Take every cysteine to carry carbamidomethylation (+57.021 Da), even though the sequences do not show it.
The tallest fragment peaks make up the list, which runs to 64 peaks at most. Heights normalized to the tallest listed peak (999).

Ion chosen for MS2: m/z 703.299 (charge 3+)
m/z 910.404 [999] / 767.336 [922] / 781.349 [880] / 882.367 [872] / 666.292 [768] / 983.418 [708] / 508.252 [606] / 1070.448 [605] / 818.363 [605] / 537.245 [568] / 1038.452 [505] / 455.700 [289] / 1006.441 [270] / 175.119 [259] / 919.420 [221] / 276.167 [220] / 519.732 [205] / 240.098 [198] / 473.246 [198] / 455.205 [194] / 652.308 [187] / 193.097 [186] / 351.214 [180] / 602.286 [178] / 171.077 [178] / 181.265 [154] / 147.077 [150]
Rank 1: LGAHESGEEQSTDTENM[Oxidation]TR
Confidence in the match: 99%
Modified residues: oxidation on M17; Elemental formula: C81H130N26O38S; Monoisotopic mass: 2106.8760 Da; Explained intensity: 87%; Backbone bonds with an ion: 12 of 18; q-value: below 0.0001; Source protein: Transcriptional regulator, TetR family (Pden_4645, A1BB12); Position in protein: 184-202; Neutral mass: 2106.875 Da; Order not fixed by the main ion series: L1-E5, S6-G7, N16-M17
Peak annotations:
175.119,y1
276.167,y2
455.700,b9(2+)
473.246,y4-CH4SO
508.252,b5
519.732,b10(2+)
537.245,y4
652.308,b7
666.292,y5
767.336,y6
781.349,b8
818.363,y7-CH4SO
882.367,y7
910.404,b9
919.420,y8-CH4SO
983.418,y8
1006.441,y9-CH4SO
1038.452,b10
1070.448,y9

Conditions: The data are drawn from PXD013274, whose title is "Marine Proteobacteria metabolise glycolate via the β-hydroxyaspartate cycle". The biological source of the sample is Paracoccus denitrificans PD1222. The sample: strain: PD1222; material: cells; time: mid-exponential phase; extract: SDS lysate, tryptic peptides (SP3). Proteins were proteolysed with trypsin. Run on Q Exactive.